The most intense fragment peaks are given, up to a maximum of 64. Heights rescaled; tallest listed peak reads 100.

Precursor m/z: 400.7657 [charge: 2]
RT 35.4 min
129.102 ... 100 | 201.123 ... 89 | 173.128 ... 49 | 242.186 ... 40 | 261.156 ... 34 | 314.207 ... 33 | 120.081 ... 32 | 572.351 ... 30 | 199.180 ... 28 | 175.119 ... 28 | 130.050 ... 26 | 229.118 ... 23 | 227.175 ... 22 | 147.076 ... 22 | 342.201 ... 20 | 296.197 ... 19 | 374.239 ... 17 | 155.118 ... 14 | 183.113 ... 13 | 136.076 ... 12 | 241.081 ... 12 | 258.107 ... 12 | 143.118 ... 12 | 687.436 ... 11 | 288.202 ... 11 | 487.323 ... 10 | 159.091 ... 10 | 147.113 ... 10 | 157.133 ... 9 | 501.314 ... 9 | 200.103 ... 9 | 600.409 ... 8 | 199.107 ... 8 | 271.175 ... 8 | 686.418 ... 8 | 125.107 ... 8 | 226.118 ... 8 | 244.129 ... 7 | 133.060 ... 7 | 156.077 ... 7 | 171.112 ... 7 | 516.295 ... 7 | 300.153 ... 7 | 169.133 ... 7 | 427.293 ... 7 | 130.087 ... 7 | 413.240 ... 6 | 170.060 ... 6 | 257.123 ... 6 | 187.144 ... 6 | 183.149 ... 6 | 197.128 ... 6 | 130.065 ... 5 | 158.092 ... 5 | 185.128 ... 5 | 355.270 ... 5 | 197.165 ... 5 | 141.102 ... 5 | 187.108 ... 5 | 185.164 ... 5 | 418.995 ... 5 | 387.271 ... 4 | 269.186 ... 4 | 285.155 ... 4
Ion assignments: y1 at 147.11 | y2 at 261.16 | y3 at 374.24 | y4 at 487.32 | y6 at 687.44 | b2 at 227.18 | b3 at 314.21 | b4 at 427.29 | y1-H2O at 129.10 | y1-NH3 at 130.09 | y2-NH3 at 244.13 | b3-H2O at 296.20 | a2 at 199.18
Assignment: IISIINK - 80%

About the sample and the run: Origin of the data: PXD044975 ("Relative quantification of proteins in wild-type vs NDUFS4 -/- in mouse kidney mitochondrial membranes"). In terms of species, the sample is from Mus musculus. The sample: material: kidney mitochondrial membranes; genotype: Ndufs4 knockout (-/-); health: Leigh syndrome model; time: age 4-5 weeks. The proteins were cleaved with trypsin. The peptide ions were fragmented by HCD; the mass spectrometer was Q Exactive HF.